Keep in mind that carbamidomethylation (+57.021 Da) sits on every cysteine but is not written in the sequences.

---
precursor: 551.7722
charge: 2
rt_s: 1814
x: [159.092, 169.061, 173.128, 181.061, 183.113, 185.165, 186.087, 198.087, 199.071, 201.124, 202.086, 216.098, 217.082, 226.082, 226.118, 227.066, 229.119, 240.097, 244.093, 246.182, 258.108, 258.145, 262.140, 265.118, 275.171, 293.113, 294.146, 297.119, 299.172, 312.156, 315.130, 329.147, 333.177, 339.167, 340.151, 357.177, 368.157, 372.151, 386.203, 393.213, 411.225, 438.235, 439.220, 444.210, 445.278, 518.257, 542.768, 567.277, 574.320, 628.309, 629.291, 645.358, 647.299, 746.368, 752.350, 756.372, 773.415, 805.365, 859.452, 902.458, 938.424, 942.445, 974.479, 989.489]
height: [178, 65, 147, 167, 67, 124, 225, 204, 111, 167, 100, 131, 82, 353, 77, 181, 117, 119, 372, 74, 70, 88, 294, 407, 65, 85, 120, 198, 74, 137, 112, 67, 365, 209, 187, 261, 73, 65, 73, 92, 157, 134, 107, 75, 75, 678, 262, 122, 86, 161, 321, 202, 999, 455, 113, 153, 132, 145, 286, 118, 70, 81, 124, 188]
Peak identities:
- internal GQ, 186.087
- internal DL-CO, 201.124
- a2, 216.098
- b2-H2O, 226.082
- b2-NH3, 227.066
- internal DL, 229.119
- b2, 244.093
- y2, 262.140
- internal EGQ-H2O, 297.119
- internal EGQ, 315.130
- y3, 333.177
- b3-H2O, 339.167
- b3-NH3, 340.151
- b3, 357.177
- internal GQAD, 372.151
- b4-H2O, 438.235
- b4-NH3, 439.220
- y4-NH3, 444.210
- y5, 518.257
- parent-H2O^2, 542.768
- b5-H2O, 567.277
- y6-H2O, 629.291
- y6, 647.299
- y7, 746.368
- b7-H2O, 752.350
- y8, 859.452
- b9-H2O, 938.424
- y9, 974.479
Proposed sequence: QDLVEGQADK, firm
PTMs: none
Chemical formula: C45H75N13O19
Precursor error: -0.3 ppm
Share of listed intensity explained: 62%
Bond coverage: 7 of 9
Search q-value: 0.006
Residues whose order the peaks leave open: G6-Q7, D9-K10

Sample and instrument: Digest: trypsin. Instrument for these spectra: Q Exactive.